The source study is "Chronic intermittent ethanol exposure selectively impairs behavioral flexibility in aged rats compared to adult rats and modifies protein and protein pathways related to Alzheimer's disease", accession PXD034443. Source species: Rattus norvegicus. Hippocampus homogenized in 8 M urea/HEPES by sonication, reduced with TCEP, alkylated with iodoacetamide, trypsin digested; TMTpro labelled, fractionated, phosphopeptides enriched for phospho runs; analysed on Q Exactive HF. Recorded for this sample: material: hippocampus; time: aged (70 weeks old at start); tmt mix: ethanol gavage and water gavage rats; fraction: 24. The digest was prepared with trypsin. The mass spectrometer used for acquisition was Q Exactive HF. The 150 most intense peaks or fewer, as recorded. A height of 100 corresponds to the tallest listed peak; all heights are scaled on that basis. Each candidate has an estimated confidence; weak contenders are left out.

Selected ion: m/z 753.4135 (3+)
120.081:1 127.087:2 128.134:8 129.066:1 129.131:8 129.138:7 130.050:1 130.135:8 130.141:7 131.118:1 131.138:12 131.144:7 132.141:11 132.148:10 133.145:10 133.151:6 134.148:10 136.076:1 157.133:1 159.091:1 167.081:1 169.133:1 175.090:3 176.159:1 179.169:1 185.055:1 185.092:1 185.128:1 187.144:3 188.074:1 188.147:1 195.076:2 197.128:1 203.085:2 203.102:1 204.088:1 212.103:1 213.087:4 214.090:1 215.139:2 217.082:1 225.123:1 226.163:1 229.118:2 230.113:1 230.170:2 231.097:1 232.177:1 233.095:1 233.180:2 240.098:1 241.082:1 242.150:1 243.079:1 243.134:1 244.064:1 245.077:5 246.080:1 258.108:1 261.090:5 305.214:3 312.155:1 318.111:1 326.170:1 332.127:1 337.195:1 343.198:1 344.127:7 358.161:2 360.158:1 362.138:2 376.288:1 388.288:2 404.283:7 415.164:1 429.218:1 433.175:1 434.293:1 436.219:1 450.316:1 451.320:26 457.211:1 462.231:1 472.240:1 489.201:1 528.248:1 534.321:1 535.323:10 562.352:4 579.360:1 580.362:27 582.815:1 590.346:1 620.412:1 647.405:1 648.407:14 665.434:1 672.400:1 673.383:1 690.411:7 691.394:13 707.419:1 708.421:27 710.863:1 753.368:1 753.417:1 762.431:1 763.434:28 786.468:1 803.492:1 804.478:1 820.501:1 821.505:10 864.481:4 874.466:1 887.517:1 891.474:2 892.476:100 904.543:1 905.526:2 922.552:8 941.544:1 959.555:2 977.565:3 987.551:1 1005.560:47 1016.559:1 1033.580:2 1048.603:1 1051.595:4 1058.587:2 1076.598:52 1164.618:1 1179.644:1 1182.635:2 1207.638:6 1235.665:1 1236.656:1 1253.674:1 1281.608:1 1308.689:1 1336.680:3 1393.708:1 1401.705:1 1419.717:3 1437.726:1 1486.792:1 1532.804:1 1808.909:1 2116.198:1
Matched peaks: 128.134 = reporter ion | 129.131 = reporter ion | 129.138 = reporter ion | 130.135 = reporter ion | 130.141 = reporter ion | 131.138 = reporter ion | 131.144 = reporter ion | 132.141 = reporter ion | 132.148 = reporter ion | 133.145 = reporter ion | 133.151 = reporter ion | 134.148 = reporter ion | 157.133 = int. LA-CO | 175.090 = int. AM-CO | 185.128 = int. LA | 187.144 = int. TL-CO | 188.147 = int. TL-CO isotope | 197.128 = int. TL-H2O | 203.085 = int. AM | 203.102 = int. ET-CO | 204.088 = int. AM isotope | 213.087 = int. ET-H2O | 214.090 = int. ET-H2O isotope | 215.139 = int. TL | 217.082 = int. DE-CO | 225.123 = int. EL-H2O | 226.163 = y(1)^2+ | 229.118 = int. LD | 230.113 = int. QE-CO | 231.097 = int. ET | 233.095 = int. ME-CO | 240.098 = int. QE-H2O | 242.150 = int. LQ | 243.079 = int. ME-H2O | 243.134 = int. EL | 245.077 = int. DE | 246.080 = int. DE isotope | 258.108 = int. QE | 261.090 = int. ME | 305.214 = whole tag | 332.127 = int. AME | 343.198 = int. TLQ | 344.127 = int. MET-H2O | 358.161 = int. LDE | 360.158 = int. MLD | 362.138 = int. MET | 376.288 = a(1) | 404.283 = b(1) | 433.175 = int. AMET | 434.293 = y(1)-NH3 | 451.320 = y(1) | 472.240 = int. ETLQ | 489.201 = int. MLDE | 535.323 = b(2) | 562.352 = y(2)-H2O | 580.362 = y(2) | 582.815 = y(7)-H2O^2+ | 620.412 = a(3) | 648.407 = b(3) | 690.411 = y(3)-H2O | 691.394 = y(3)-NH3 | 708.421 = y(3) | 753.417 = prec^3+ | 763.434 = b(4) | 803.492 = y(4)-H2O | 804.478 = y(4)-NH3 | 821.505 = y(4) | 864.481 = a(5) | 874.466 = b(5)-H2O | 892.476 = b(5) | 904.543 = y(5)-H2O | 905.526 = y(5)-NH3 | 922.552 = y(5) | 977.565 = a(6) | 987.551 = b(6)-H2O | 1005.560 = b(6) | 1033.580 = y(6)-H2O | 1048.603 = a(7) | 1051.595 = y(6) | 1058.587 = b(7)-H2O | 1076.598 = b(7) | 1164.618 = y(7)-H2O | 1179.644 = a(8) | 1182.635 = y(7) | 1207.638 = b(8) | 1235.665 = y(8)-H2O | 1253.674 = y(8) | 1308.689 = a(9) | 1336.680 = b(9) | 1419.717 = b(10)-H2O | 1437.726 = b(10) | 1532.804 = b(11)-H2O
Sequence: (tmtpro)-VMLDELAMETLQEK(tmtpro)
Match confidence: high, 99%
Mass error: -0.4 ppm
Share of listed intensity explained: 94%
Backbone bonds with an ion: 13 of 13
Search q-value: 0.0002
From protein: GRIP1-associated protein 1 (Gripap1, Q9JHZ4)
Residues: 427-440
Taxon: Rattus norvegicus
Order taken from the database: none